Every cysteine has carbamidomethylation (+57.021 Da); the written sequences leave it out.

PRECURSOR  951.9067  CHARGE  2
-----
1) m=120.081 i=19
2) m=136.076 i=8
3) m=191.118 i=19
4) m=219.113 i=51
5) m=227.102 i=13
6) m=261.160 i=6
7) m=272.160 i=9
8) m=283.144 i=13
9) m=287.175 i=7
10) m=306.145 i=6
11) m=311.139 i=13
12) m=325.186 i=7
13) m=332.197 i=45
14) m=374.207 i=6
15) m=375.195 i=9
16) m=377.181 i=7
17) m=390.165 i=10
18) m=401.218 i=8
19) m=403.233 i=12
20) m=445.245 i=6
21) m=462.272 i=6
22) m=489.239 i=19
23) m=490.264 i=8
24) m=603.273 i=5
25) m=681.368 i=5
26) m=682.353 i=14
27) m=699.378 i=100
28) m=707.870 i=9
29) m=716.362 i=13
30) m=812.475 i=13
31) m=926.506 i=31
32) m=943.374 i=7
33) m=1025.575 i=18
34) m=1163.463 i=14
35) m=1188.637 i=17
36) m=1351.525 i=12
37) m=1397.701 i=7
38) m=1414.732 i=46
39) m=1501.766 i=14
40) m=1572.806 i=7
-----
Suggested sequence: YFLQGMGYMASSCMTR
Match confidence: strong
Runners-up: n/a
Mods: only the fixed ones
Precursor error: +2.9 ppm
Matched intensity: 13%
Bond coverage: 4 of 15
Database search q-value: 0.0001
Protein: Protein NDRG2 (NDRG2, Q9UN36)
Location: 309-324
Organism: Homo sapiens
Residues the ladder does not order: Y1-F2, L3-Q4, G5-M6, G7-Y8, M9-R16
Peak identities:
120.081 → imm. F
1163.463 → y10
311.139 → b2
283.144 → a2
1351.525 → y12
136.076 → imm. Y
943.374 → y8
Likely interfering peptide: AFLASPEYVNLPINGNGK, 2+, precursor 952.50. Ions: b2 219.113, b3 332.197, b4 403.233, y5 489.239, b5 490.264, y7 699.378, b7 716.362, y9 926.506, y10 1025.575, y11 1188.637, y13 1414.732, y14 1501.766, y15 1572.806

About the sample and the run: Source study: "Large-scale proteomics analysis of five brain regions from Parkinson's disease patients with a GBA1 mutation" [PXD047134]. The analysed material came from Homo sapiens. Sample conditions: material: brain tissue; clinical group: idiopathic Parkinson's disease. Protease: trypsin. Fragmentation: HCD; instrument: Q Exactive HF.